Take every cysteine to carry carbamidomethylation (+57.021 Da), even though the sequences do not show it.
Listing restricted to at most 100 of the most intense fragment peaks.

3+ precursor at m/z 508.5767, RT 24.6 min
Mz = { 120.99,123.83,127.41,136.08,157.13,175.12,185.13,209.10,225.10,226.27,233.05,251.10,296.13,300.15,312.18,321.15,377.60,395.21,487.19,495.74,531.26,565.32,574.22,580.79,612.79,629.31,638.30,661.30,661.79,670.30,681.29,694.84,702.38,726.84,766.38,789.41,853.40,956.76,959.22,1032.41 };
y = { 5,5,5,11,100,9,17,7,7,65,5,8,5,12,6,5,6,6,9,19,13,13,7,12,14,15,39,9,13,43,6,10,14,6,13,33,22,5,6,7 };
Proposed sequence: ALDYAHSHGIM[+15.9949]HR
Probability: 99%
Modifications: oxidation on M11; Theoretical neutral mass: 1522.7099 Da; Precursor mass error: -1.1 ppm; From protein: non-specific serine/threonine protein kinase (CHLRE_14g619166v5, A0A2K3CXV1); Residues: 153-165; Protein's organism: Chlamydomonas reinhardtii; Precursor neutral mass: 1522.708 Da
Identified fragments: 136.08: immonium Y | 157.13: a2 | 175.12: y1 | 185.13: b2 | 209.10: int. AH | 225.10: int. HS | 296.13: int. AHS | 300.15: b3 | 312.18: y2 | 487.19: int. DYAH | 495.74: y8²⁺ | 531.26: y9²⁺ | 565.32: y5-CH4SO | 580.79: y10-CH4SO²⁺ | 612.79: y10²⁺ | 629.31: y5 | 638.30: y11-CH4SO²⁺ | 661.30: y11-H2O²⁺ | 661.79: y11-NH3²⁺ | 670.30: y11²⁺ | 694.84: y12-CH4SO²⁺ | 702.38: y6-CH4SO | 726.84: y12²⁺ | 766.38: y6 | 789.41: y7-CH4SO | 853.40: y7

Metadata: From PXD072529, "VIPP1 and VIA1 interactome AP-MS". Species listed for the study: Synechocystis sp. PCC 6803 and Chlamydomonas reinhardtii. Conditions of this sample: extract: co-immunoprecipitation eluate, in-gel trypsin digest. Proteins were digested with trypsin. Fragmentation used: HCD.